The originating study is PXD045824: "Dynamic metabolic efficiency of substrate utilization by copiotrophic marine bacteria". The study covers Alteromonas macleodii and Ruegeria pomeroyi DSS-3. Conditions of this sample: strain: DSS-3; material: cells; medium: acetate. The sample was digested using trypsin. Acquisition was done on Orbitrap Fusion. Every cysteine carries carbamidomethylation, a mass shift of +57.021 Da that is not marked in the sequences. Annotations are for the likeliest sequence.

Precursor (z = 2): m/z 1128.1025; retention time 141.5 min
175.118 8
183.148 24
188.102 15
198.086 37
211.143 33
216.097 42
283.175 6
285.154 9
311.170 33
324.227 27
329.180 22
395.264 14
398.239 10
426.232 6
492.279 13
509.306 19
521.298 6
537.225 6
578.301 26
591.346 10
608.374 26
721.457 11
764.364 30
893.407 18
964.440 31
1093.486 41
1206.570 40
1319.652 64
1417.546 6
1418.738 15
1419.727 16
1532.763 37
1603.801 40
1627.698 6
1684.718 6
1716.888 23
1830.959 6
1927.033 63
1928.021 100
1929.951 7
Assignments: 1928.021: y18 13C, 1319.652: y12, 1927.033: y18, 216.097: b2, 1093.486: y10, 1206.570: y11, 1603.801: y15, 198.086: b2-H2O, 1532.763: y14, 311.170: b3-H2O, 211.143: int IP, 964.440: y9, 764.364: y7, 324.227: int IPI, 578.301: y5, 608.374: int PILANV, 183.148: int IP-CO, 1716.888: y16, 329.180: b3, 509.306: int PILAN, 893.407: y8, 188.102: a2, 395.264: int PILA, 398.239: a4, 285.154: int ANV, 175.118: y1, 426.232: b4
Plausible peptides: {"NTIPILANVLIEAEGEGAQFR": "99%"}
Modified residues: none
Elemental formula: C100H163N27O32
Calculated monoisotopic mass: 2254.1957 Da
Mass error: -2.3 ppm
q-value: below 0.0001
Source protein: Beta sliding clamp (dnaN, Q5LWV3)
Location: 25-45
Protein's organism: Ruegeria pomeroyi
Observed mass: 2254.190 Da
Order not fixed by the main ion series: N1-T2, N8-V9, G15-E16, G17-F20